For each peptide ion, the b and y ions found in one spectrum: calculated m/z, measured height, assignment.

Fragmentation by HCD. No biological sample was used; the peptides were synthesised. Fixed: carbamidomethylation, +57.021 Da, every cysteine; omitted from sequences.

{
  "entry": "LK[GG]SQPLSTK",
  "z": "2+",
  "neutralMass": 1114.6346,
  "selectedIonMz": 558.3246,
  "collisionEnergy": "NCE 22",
  "mz": [147.113,248.160,335.193,356.229,443.261,448.277,501.783,545.329,571.320,673.388,760.420,781.457,868.489,969.536,1002.558],
  "RelativeIntensity": [40,90,170,450,80,20,410,370,160,70,1000,90,60,40,30],
  "ion": ["y1","y2","y3","b2","b3","y4","y8²⁺","y5","b4","y6","y7","b6","b7","b8","y8"]
}

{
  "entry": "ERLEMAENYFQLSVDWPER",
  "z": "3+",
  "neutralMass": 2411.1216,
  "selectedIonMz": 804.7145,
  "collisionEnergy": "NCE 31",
  "mz": [175.119,399.235,401.214,430.203,487.224,528.278,568.756,587.294,659.318,702.321,706.319,730.355,762.861,801.389,859.398,888.421,973.441,1001.505,1007.454,1129.564,1136.504,1276.632,1283.573,1411.631],
  "RelativeIntensity": [260,20,510,30,100,100,230,990,130,490,20,150,80,270,220,1000,520,540,30,300,450,90,230,100],
  "ion": ["y1","b3","y3","b7²⁺","b8²⁺","b4","b9²⁺","y4","b5","y5","b11²⁺","b6","b12²⁺","y6","b7","y7","b8","y8","y16²⁺","y9","b9","y10","b10","b11"]
}

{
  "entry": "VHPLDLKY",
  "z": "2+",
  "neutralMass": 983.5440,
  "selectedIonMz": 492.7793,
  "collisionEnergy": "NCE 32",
  "mz": [182.081,237.135,310.176,374.716,423.260,443.245,538.287,562.298,651.371,675.382,748.424],
  "RelativeIntensity": [100,1000,180,20,110,60,60,90,30,60,530],
  "ion": ["y1","b2","y2","y6²⁺","y3","y7²⁺","y4","b5","y5","b6","y6"]
}